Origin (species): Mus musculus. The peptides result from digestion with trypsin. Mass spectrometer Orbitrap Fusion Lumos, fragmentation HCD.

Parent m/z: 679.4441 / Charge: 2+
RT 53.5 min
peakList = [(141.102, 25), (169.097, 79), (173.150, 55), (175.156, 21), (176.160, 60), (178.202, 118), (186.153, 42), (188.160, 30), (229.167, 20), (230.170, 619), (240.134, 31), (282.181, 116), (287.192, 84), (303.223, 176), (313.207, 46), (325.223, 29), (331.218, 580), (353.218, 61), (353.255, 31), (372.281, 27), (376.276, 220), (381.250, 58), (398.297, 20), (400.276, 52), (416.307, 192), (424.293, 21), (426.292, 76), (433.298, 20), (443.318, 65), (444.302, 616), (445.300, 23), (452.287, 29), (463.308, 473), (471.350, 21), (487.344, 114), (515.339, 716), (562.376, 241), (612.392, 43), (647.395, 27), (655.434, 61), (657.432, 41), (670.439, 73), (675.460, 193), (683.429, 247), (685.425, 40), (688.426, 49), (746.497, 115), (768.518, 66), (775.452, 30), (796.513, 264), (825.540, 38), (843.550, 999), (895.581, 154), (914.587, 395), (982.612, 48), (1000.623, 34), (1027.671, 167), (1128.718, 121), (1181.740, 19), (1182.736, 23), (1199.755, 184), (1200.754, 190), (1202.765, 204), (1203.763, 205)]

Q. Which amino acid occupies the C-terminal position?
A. Lysine (K)

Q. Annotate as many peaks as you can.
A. 376.276 = y1, 463.308 = y2, 562.376 = y3, 675.460 = y4, 746.497 = y5, 843.550 = y6, 914.587 = y7, 1027.671 = y8, 331.218 = b1, 444.302 = b2, 515.339 = b3, 612.392 = b4, 683.429 = b5, 796.513 = b6, 895.581 = b7, 982.612 = b8, 445.300 = y2-H2O, 825.540 = y6-H2O, 426.292 = b2-H2O, 303.223 = a1, 416.307 = a2, 487.344 = a3, 655.434 = a5, 768.518 = a6, 670.439 = prec-H2O++, 141.102 = internal AP-CO, 169.097 = internal AP, 240.134 = internal APA, 282.181 = internal IAP, 353.218 = internal IAPA, 381.250 = internal PALV, 230.170 = cleaved tag

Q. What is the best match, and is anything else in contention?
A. {"[TMT6plex]-TIAPALVSK[TMT6plex]": "99%"}

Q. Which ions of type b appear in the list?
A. b1, b2, b3, b4, b5, b6, b7 and b8.

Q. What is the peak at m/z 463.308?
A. m/z: 463.308 | Ion: y2 | Description: the last 2 residues (SK), charge 1+